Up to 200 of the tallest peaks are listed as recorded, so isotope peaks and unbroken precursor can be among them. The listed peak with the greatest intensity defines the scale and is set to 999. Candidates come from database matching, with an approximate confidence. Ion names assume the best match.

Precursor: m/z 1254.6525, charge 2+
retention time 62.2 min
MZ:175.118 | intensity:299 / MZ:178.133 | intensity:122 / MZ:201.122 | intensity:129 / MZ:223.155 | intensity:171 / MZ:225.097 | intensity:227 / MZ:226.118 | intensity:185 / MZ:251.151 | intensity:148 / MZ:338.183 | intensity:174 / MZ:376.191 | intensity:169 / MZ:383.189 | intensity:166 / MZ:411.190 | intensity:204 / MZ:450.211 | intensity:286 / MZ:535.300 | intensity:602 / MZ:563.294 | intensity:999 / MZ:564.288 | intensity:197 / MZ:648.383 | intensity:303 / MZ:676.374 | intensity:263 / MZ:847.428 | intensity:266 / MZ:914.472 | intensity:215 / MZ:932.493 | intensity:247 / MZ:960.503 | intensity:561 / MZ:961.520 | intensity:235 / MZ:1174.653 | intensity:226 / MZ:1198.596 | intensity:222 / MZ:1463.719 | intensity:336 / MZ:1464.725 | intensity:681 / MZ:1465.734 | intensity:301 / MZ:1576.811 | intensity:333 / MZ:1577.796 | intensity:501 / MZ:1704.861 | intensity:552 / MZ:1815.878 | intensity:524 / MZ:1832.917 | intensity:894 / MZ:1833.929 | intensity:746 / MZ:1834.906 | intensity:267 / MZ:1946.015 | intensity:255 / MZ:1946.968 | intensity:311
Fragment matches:
y1	175.118
internal HI-CO	223.155
internal SH	225.097
internal PQ	226.118
internal HI	251.151
internal SHI	338.183
internal PQSH	450.211
a5	535.300
b5	563.294
a6	648.383
b6	676.374
y8	847.428
b8-H2O	914.472
b8	932.493
y9	960.503
y11	1174.653
y13	1463.719
y14	1576.811
y15	1704.861
y16-NH3	1815.878
y16	1832.917
y16 13C	1833.929
y17	1946.015
Assignment: IPQSHIQQIC(cam)ETILTSGENLAR
Certainty: 90%
Modified residues: carbamidomethylation on C10
Theoretical neutral mass: 2507.2802 Da
Precursor error: +4.1 ppm
Cleavages seen: 9 of 21
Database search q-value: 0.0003
Protein: Glutathione S-transferase LANCL1 (LANCL1, O43813)
Residues: 174-195
Species: Homo sapiens

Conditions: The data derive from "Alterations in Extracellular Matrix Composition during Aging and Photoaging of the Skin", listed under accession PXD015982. organism=Homo sapiens. The study examines how intrinsic aging and photoaging change the proteomic composition of the human dermal extracellular matrix. Skin from six donors in two groups (likely young and aged) was sampled at the hip, the inner arm (sun-protected) and the forearm (sun-exposed). Each sample was split into sequential cellular, soluble ECM and insoluble ECM fractions, which were analysed separately. Conditions of this sample: material: skin, hip; extract: cellular fraction (NaCl/CHAPS). For digestion, trypsin was used. The instrument in this experiment was LTQ Orbitrap Velos.